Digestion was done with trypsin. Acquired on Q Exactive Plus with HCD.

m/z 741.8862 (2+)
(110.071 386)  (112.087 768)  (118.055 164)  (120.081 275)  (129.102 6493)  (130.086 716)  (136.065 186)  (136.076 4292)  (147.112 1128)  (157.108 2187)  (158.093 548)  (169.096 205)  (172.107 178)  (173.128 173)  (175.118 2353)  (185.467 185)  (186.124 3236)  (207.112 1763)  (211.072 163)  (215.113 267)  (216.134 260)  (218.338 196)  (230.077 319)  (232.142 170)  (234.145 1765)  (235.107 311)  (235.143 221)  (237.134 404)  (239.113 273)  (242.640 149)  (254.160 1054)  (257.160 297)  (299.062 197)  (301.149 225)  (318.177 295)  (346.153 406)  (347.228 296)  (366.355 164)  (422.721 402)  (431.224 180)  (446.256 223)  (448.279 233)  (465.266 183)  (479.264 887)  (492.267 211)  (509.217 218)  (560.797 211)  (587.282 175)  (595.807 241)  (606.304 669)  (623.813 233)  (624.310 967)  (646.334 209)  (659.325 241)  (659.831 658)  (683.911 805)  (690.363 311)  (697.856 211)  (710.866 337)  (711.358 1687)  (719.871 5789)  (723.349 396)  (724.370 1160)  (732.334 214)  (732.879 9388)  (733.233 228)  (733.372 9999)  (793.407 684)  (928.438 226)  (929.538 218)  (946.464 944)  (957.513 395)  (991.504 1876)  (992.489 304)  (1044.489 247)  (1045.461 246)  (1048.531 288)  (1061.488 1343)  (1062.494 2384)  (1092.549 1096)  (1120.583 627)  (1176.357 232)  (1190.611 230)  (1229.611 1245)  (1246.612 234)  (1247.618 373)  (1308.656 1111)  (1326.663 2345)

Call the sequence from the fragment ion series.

Precursor: m/z 741.8862; charge: 2+; neutral mass: 1481.758 Da.

y series, C-terminal end first, starting from the mass of water plus a proton (19.018):
y1 175.118: +156.100 = R
y2 232.142: +57.024 = G
y? 793.407: +561.265 = a gap of unknown composition
y? 991.504: +198.097 = possibly P + T
y? 1092.549: +101.045 = T
y? 1229.611: +137.062 = H
y? 1326.663: +97.052 = P
From the last y ion up to MH+: 156.10 = R

b series read N-terminus first; origin at a proton (1.007):
b2 254.160: +253.153 = possibly P + R
b4 492.267: +238.107 = possibly H + T
b6 690.363: +198.096 = possibly P + T
b? 957.513: +267.150 = a gap of unknown composition
b? 1120.583: +163.070 = Y
b? 1308.656: +188.073 = possibly G + M, or S + T
Subtract the last b ion from the whole peptide (MH+, less water): 156.10 = R

Joining the ladders at b 1120.583 and y 232.142: 131.05 = M

The steps fix RPHT[198.096 Da][267.150 Da]YMGR, where a mass stands for residues that they leave open.

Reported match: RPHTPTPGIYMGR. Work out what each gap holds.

Gap 198.096 -> PT (198.100)
Gap 267.150 -> PGI (267.158)
Its calculated mass is 1481.756 Da, and the precursor gives 1481.758.

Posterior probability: 0.99
Ions assigned: 733.372 parent-NH3²⁺ | 732.879 parent-H2O²⁺ | 136.076 imm. Y | 175.118 y1 | 1326.663 y12 | 157.108 y1-H2O | 991.504 y9 | 1229.611 y11 | 1308.656 b12 | 1092.549 y10 | 254.160 b2 | 479.264 b9²⁺ | 112.087 imm. R-NH3 | 793.407 y7 | 606.304 y11-H2O²⁺ | 1120.583 b10 | 158.093 y1-NH3 | 346.153 y3-NH3 | 237.134 b2-NH3 | 422.721 b8²⁺ | 957.513 b9 | 110.071 imm. H | 690.363 b6 | 239.113 internal HT | 215.113 y2-NH3 | 509.217 y4-NH3 | 560.797 b10²⁺ | 492.267 b4 | 232.142 y2